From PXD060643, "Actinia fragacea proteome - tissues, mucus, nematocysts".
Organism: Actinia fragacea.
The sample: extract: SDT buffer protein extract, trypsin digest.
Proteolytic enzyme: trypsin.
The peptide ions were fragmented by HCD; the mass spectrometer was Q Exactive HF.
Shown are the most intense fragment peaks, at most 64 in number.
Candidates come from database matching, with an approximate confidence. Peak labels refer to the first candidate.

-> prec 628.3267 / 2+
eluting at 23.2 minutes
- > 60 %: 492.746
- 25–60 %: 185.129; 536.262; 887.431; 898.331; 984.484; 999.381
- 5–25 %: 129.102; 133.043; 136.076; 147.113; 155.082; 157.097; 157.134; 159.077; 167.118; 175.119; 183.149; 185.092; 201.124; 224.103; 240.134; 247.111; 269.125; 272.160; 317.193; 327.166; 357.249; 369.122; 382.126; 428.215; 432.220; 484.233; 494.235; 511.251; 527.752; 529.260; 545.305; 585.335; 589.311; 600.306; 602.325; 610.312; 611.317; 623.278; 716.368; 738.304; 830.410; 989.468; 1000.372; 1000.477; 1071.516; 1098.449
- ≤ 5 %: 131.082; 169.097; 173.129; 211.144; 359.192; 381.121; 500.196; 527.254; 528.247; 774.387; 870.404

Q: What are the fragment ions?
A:
175.119  y1
317.193  y3
432.220  y4
545.305  y5
602.325  y6
716.368  y7
830.410  y8
887.431  y9
984.484  y10
492.746  y10 2+
1071.516  y11
536.262  y11 2+
185.129  b2
272.160  b3
870.404  y9-NH3
484.233  y10-NH3 2+
527.254  y11-H2O 2+
527.752  y11-NH3 2+
167.118  b2-H2O
157.134  a2
131.082  int. AS-CO
155.082  int. PG
157.097  int. SP-CO
159.077  int. AS
185.092  int. SP
269.125  int. PGN

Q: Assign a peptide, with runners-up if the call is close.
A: LASPGNNGLDAAR
Estimated probability: 0.99